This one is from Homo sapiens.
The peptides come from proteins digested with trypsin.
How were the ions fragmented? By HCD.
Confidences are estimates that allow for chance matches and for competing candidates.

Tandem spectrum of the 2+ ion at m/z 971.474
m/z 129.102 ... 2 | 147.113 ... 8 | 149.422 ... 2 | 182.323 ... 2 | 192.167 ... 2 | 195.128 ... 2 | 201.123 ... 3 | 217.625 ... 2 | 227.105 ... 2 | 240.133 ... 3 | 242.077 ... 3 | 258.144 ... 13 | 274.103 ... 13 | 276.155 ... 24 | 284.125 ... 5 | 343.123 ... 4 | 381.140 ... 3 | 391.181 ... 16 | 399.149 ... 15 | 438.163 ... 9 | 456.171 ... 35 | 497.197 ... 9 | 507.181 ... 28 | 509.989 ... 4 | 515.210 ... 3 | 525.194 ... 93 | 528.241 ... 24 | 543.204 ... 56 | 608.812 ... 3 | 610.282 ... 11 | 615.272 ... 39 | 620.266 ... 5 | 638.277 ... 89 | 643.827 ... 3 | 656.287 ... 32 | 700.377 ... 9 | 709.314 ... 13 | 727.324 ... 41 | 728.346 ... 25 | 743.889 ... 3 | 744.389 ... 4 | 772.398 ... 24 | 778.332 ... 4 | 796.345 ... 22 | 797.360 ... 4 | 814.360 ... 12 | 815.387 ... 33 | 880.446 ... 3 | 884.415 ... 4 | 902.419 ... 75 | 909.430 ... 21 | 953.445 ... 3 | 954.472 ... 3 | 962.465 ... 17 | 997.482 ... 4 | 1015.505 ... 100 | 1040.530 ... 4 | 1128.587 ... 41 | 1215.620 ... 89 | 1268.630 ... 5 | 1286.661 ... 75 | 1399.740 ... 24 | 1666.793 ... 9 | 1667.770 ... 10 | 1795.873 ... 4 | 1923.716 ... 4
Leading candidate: [Gln->pyro-Glu]-QATDGSLASILSSLSHDEK [99%]
Modifications: cyclisation to pyroglutamate on the N-terminus
Formula: C81H132N22O33
Monoisotopic mass: 1940.9327 Da
Share of listed intensity explained: 89%
Backbone bonds with an ion: 16 of 18
Taxon: Homo sapiens
Residues whose order the peaks leave open: Q1-A2, S13-L14
Fragment annotation: 129.102 y1-H2O+ | 147.113 y1+ | 201.123 SL internal | 258.144 y2-H2O+ | 274.103 TDG internal | 276.155 y2+ | 284.125 b3+ | 381.140 b4-H2O+ | 391.181 y3+ | 399.149 b4+ | 438.163 b5-H2O+ | 456.171 b5+ | 515.210 a6+ | 525.194 b6-H2O+ | 528.241 y4+ | 543.204 b6+ | 615.272 y5+ | 638.277 b7-H2O+ | 643.827 y12++ | 656.287 b7+ | 700.377 y13++ | 709.314 b8-H2O+ | 727.324 b8+ | 743.889 y14++ | 744.389 y14++ isotope | 772.398 y15++ | 796.345 b9-H2O+ | 814.360 b9+ | 815.387 y7+ | 880.446 y17++ | 884.415 y8-H2O+ | 902.419 y8+ | 909.430 b10-H2O+ | 962.465 p-H2O++ | 997.482 y9-H2O+ | 1015.505 y9+ | 1040.530 b11+ | 1128.587 y10+ | 1215.620 y11+ | 1268.630 y12-H2O+ | 1286.661 y12+ | 1399.740 y13+ | 1666.793 b17+